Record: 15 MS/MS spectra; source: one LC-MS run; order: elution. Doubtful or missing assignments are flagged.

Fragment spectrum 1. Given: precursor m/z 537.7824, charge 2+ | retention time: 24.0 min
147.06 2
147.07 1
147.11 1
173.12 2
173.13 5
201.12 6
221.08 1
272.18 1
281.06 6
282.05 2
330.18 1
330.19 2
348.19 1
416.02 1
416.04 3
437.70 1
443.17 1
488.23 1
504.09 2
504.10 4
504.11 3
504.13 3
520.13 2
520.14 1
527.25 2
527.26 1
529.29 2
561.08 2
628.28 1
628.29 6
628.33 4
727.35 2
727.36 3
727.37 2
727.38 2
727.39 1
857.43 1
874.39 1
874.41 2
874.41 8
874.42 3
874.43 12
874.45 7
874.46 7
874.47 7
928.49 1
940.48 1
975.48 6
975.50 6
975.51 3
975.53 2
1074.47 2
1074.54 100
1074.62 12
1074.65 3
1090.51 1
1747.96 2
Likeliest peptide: VTFVTHENK 90%
Intensity explained: 51%
Explained peaks:
y1	147.11
a2	173.12
b2	201.12
b3-H2O	330.19
b3	348.19
y4	527.26
y5	628.29
y6	727.37
y7-NH3	857.43
y7	874.45
y8	975.48
precursor	1074.54

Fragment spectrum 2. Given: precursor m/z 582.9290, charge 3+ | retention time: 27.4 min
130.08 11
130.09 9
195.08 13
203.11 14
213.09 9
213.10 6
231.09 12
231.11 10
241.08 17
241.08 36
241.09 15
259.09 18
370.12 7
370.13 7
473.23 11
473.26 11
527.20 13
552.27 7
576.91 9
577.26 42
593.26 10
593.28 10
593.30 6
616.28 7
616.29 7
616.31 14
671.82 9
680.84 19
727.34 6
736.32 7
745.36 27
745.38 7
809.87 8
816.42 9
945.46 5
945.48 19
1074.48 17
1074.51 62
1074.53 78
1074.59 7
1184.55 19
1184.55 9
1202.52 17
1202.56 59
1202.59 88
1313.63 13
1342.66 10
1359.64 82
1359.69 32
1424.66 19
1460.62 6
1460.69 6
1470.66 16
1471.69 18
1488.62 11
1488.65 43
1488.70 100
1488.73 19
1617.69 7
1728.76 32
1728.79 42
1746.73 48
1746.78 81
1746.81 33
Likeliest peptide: unknown

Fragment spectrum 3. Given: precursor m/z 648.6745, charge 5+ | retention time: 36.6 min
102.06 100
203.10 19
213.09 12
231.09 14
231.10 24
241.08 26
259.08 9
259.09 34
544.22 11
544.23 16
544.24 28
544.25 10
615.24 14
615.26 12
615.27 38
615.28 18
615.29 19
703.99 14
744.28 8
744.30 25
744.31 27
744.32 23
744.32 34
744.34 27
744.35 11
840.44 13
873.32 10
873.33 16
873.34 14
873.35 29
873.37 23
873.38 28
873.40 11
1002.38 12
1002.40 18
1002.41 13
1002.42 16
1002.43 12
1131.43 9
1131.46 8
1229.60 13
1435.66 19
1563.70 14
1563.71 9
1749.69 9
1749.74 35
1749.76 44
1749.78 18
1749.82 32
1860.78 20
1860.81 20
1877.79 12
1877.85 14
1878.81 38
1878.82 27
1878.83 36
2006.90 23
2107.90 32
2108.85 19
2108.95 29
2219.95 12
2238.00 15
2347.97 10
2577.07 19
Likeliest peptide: REEEAEEEETEEGEQEQSHNPFHFHR 90%
Intensity explained: 31%
Explained peaks:
E immonium	102.06
b4	544.24
b5	615.27
b6	744.32
y6	840.44
b7	873.35
b8	1002.41
b9	1131.46
y11	1435.66
y12	1563.71
y14	1749.78
y15-H2O	1860.81
y15	1878.83
y17	2108.95
y18-H2O	2219.95
y18	2238.00

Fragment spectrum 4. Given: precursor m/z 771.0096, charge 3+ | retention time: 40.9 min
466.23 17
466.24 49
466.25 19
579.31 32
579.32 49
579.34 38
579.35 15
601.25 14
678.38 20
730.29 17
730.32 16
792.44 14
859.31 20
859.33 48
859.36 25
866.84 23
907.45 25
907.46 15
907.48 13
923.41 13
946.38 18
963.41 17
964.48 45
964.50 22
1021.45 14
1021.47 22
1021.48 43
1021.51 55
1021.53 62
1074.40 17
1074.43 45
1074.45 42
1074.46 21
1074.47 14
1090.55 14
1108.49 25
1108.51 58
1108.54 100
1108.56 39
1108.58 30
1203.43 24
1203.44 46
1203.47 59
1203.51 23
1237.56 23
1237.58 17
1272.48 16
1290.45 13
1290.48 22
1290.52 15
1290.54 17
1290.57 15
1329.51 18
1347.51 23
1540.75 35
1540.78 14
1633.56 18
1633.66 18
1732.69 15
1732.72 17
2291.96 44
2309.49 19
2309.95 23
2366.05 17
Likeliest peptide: GEREEEESQESGGN[Deamidated]NVLSGFR 95%; or GEREEEESQESGGNN[Deamidated]VLSGFR 5%
Localization is not certain.
Intensity explained: 40%
Explained peaks (top candidate):
y4	466.24
y5	579.32
b5	601.25
y6	678.38
b6	730.29
y7	792.44
b7	859.33
b16++	866.84
y8	907.46
b8	946.38
y9	964.48
y10	1021.51
b9	1074.43
y11-H2O	1090.55
y11	1108.54
b10	1203.47
y12	1237.58
b11-H2O	1272.48
b11	1290.52
b12-H2O	1329.51
b12	1347.51
b16	1732.69

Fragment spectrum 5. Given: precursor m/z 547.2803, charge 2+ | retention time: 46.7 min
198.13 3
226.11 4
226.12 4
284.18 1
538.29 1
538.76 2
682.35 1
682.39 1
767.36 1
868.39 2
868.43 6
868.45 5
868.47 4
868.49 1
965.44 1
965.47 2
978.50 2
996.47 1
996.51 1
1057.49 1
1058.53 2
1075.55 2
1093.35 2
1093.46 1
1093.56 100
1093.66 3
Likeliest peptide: PQWNVNAHK 70%; or something else 30%
Explained peaks:
a2	198.13
b2	226.12
precursor-NH3++	538.76
y6	682.35
y7	868.43
y8	996.51
precursor	1093.56

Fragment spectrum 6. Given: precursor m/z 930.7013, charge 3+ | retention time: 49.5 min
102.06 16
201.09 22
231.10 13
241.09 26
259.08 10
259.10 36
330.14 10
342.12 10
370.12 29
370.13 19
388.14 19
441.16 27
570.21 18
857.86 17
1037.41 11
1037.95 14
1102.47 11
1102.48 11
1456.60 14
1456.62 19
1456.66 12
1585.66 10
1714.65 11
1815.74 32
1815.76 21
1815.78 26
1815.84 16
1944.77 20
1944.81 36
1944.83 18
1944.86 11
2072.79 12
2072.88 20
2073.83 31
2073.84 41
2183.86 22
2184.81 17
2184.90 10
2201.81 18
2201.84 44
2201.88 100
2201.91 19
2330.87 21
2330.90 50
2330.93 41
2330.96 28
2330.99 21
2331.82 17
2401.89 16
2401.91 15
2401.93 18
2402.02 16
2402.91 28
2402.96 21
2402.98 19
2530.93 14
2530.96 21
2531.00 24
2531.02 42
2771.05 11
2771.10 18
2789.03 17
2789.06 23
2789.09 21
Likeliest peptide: EEEAEEEETEEGEQEQSHNPFHF 90%
Intensity explained: 26%
Explained peaks:
a1	102.06
a2	231.10
b2-H2O	241.09
b2	259.10
b3-H2O	370.12
b3	388.14
b4-H2O	441.16
b5-H2O	570.21
y14++	857.86
y17++	1037.41
y12	1456.62
y13	1585.66
y15	1815.76
y16	1944.81
y17	2073.84
y18-H2O	2184.90
y20	2402.96

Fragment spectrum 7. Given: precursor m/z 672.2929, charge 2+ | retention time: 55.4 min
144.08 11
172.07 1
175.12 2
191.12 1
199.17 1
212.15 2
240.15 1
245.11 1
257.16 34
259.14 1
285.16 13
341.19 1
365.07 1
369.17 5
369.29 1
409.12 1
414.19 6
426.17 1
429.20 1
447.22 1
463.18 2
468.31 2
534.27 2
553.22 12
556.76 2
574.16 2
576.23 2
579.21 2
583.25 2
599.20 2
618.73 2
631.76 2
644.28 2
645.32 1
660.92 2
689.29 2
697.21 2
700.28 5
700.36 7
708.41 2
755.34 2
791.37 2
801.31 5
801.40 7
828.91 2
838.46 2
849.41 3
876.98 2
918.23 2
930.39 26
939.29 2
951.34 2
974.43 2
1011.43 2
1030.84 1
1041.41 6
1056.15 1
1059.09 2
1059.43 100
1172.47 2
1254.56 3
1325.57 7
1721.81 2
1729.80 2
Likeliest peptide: NGLEETFC[Carbamidomethyl]SMR 95%
Intensity explained: 67%
Explained peaks:
a2	144.08
b2	172.07
y1	175.12
a3	257.16
b3	285.16
b4	414.19
internal GLEE	429.20
y4	553.22
b6	644.28
y5	700.28
b7	791.37
y7	930.39
y8-H2O	1041.41
y8	1059.43

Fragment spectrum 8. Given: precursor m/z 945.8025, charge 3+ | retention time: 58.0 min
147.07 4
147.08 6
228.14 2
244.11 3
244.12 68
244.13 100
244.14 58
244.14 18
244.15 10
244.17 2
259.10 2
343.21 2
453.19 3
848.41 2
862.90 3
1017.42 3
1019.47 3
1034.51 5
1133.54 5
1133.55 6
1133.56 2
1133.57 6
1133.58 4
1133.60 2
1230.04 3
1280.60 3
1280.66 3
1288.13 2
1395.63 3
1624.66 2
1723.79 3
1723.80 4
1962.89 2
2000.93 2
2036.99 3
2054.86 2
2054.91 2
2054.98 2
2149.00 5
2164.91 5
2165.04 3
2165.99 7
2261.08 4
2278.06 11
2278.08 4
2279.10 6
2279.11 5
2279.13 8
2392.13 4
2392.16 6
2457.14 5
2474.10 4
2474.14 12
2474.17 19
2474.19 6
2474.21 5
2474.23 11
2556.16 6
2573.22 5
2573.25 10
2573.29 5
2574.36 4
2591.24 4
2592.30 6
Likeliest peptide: VQVVNHNGDAVFDDNVEQGQLLTVPQ 90%
Intensity explained: 33%
Explained peaks:
y1	147.08
y2	244.13
b19++	1019.47
b10	1034.51
b11	1133.57
b12	1280.66
b24-NH3++	1288.13
b16	1723.80
b18-H2O	1962.89
b20	2165.99
b21-H2O	2261.08
y21-H2O	2278.08
b21	2279.10
y22-H2O	2392.13
b22	2392.16
y24-NH3	2591.24
b24	2592.30

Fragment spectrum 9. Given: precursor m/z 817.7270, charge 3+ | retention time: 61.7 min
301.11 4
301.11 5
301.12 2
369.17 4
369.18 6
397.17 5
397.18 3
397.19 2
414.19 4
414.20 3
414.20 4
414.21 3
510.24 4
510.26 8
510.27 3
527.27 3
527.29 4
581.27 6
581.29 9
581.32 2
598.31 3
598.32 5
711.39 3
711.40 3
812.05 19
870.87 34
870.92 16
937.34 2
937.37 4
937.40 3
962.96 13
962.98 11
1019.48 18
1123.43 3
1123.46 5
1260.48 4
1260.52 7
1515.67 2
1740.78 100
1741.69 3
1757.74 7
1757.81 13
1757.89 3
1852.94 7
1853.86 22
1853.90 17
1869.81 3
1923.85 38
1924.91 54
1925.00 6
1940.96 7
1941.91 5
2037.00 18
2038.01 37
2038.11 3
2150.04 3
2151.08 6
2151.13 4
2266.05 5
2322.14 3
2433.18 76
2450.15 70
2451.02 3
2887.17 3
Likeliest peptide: QGDIIALPQGVVHWSYNDGN[Ammonia-loss]ER 20%; or QGDIIALPQGVVHWSYN[Ammonia-loss]DGNER 15%; or something else 65%
Localization is not certain.
Explained peaks (top candidate):
b3	301.11
b4-NH3	397.17
b4	414.20
b5-NH3	510.26
b5	527.29
b6-NH3	581.29
b6	598.32
b7	711.40
precursor-NH3+++	812.05
y8	937.37
y17++	962.96
y18++	1019.48
y9	1123.43
y10	1260.52
y13	1515.67
y15	1740.78
y16	1853.86
y17	1924.91
y18	2038.01
y19	2151.08
y20	2266.05

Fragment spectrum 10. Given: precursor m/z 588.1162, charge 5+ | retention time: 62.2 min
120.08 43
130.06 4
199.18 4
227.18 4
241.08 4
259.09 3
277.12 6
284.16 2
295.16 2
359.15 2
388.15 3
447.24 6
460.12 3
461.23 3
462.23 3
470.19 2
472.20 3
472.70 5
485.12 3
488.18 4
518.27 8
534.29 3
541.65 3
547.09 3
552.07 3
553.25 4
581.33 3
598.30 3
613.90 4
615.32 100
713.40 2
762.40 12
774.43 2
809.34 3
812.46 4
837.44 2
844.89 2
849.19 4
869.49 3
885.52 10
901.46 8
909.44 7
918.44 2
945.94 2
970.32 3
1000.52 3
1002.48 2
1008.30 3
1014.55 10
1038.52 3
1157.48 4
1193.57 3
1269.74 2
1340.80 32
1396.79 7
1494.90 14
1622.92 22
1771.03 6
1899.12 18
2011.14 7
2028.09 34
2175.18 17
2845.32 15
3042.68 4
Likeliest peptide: LIIAVLHRPVNNPGQFEEFFPAGSQR 90%
Intensity explained: 67%
Explained peaks:
F immonium	120.08
a2	199.18
b2	227.18
internal EE-H2O	241.08
internal EE	259.09
internal FE	277.12
y4	447.24
y5	518.27
b15+++	541.65
y6-NH3	598.30
y6	615.32
y7	762.40
b16++	885.52
y8	909.44
y18-NH3++	1002.48
b18++	1014.55
y9	1038.52
b12	1340.80
b14	1494.90
b15	1622.92
b18	2028.09
b19	2175.18

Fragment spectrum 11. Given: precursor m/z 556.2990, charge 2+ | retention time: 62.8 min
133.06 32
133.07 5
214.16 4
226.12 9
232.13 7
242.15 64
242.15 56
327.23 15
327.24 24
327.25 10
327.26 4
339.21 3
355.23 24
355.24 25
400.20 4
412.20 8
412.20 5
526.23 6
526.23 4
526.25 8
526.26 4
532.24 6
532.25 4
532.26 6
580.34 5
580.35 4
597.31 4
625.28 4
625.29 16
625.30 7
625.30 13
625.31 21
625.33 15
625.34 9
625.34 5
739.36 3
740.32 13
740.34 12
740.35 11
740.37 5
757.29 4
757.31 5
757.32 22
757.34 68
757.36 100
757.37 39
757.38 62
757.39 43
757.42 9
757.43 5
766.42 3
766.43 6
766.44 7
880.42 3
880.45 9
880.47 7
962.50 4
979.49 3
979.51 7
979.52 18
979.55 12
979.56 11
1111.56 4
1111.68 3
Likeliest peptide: AGLIPQWNVN 99%
Intensity explained: 29%
Explained peaks:
y1	133.06
y2	232.13
b3	242.15
a4	327.24
b4	355.23
internal WNV	400.20
internal PQW	412.20
y4	532.25
b6	580.34
internal PQWNV	625.31
y6-NH3	740.34
y6	757.37
b7	766.43
b8	880.47
b9-NH3	962.50
b9	979.55

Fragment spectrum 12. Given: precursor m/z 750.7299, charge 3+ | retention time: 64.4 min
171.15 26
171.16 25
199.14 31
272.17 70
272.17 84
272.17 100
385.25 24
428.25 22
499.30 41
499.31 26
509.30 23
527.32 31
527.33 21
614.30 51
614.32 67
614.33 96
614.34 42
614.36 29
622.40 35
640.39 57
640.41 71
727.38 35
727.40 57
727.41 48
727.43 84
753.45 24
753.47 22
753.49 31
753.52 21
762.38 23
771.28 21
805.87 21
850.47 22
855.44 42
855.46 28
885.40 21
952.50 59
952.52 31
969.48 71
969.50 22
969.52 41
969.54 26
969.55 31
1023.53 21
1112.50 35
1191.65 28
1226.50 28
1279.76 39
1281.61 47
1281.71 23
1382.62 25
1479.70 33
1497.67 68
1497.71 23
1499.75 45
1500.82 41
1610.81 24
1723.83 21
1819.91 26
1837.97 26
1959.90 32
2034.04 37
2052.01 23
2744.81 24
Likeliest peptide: VVTINLLDTGN[Ammonia-loss]SANQLDNIPR 50%; or VVTINLLDTGNSAN[Ammonia-loss]QLDNIPR 15%; or something else 35%
Localization is not certain.
Explained peaks (top candidate):
a2	171.15
b2	199.14
y2	272.17
y3	385.25
y4	499.30
b5-H2O	509.30
b5	527.32
y5	614.33
b6-H2O	622.40
b6	640.41
y6	727.41
b7	753.49
y7	855.46
y8-NH3	952.50
b9-NH3	952.52
y8	969.50
b9	969.55
y9-NH3	1023.53
y12	1281.61
y14-H2O	1479.70
y14	1497.71
y16	1723.83
y17-H2O	1819.91
y19-H2O	2034.04
y19	2052.01

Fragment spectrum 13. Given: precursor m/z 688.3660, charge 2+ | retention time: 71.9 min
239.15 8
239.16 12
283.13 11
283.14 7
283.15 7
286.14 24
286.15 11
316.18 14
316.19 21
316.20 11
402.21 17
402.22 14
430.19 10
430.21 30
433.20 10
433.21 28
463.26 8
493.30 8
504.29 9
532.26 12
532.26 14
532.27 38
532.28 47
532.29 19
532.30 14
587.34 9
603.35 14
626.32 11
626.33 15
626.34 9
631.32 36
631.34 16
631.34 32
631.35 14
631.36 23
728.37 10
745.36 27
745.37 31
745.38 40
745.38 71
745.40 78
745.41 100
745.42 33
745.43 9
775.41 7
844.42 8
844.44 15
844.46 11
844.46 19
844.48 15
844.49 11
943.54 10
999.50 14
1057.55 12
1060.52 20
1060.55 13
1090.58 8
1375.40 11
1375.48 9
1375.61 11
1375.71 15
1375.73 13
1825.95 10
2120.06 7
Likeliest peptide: GDIFVVPANFPVT 99%
Intensity explained: 29%
Explained peaks:
internal PAN	283.14
b3	286.14
y3	316.19
internal PANF	430.21
b4	433.21
y4	463.26
b5	532.27
a6	603.35
internal PANFPV	626.33
b6	631.34
y7-NH3	728.37
y7	745.38
y8	844.46
y9	943.54
b10	1060.55
y10	1090.58
precursor	1375.73

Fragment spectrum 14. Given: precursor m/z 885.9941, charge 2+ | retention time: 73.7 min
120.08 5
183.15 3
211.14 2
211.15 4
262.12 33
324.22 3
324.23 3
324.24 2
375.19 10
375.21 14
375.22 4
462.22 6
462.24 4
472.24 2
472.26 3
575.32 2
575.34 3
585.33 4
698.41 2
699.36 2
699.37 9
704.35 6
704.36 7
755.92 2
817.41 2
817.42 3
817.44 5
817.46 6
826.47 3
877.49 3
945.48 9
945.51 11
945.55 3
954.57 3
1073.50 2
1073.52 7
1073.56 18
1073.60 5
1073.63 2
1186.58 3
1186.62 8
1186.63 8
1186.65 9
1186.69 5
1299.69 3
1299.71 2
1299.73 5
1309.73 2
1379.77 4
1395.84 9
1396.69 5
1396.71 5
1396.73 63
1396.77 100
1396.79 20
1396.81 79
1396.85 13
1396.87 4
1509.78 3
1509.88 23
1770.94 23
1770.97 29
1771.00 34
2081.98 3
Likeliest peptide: FNLPILQQLELSAER 75%; or something else 25%
Explained peaks:
b2	262.12
internal LPI	324.23
y3	375.19
b3	375.21
y4	462.24
b4	472.26
y5	575.32
b5	585.33
b6	698.41
y6	704.36
y7	817.44
b7	826.47
precursor-NH3++	877.49
y8	945.51
y9	1073.56
y10	1186.65
y11	1299.73
b11	1309.73
b12-NH3	1379.77
b12	1396.79
y13	1509.88

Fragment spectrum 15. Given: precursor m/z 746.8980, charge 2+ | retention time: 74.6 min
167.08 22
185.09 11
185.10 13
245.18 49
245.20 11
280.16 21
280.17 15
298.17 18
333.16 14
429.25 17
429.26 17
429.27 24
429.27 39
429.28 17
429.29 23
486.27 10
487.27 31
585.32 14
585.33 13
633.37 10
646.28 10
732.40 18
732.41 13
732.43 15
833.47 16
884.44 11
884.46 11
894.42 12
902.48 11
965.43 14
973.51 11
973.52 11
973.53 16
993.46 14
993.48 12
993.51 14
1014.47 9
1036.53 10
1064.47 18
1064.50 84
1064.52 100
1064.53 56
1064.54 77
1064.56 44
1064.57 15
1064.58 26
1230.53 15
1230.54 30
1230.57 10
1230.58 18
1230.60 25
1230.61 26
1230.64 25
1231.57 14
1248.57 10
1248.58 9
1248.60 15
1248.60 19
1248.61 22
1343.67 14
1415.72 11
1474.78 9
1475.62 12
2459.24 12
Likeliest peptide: VPQFLFTC[Carbamidomethyl]APSLL 99%
Intensity explained: 21%
Explained peaks:
y2	245.18
y4	429.27
b5	585.33
b6	732.41
b7	833.47
b8	993.48
a9	1036.53
b9	1064.53
b11-H2O	1230.60
b11-NH3	1231.57
b11	1248.60
b12-H2O	1343.67

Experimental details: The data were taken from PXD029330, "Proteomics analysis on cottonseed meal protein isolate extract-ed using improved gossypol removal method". Sample species: Gossypium hirsutum. The sample: material: cottonseed meal protein isolate; treatment: gossypol removal (phosphoric acid in ethanol). Proteins were proteolysed with trypsin. Mass spectrometer used: TripleTOF 6600.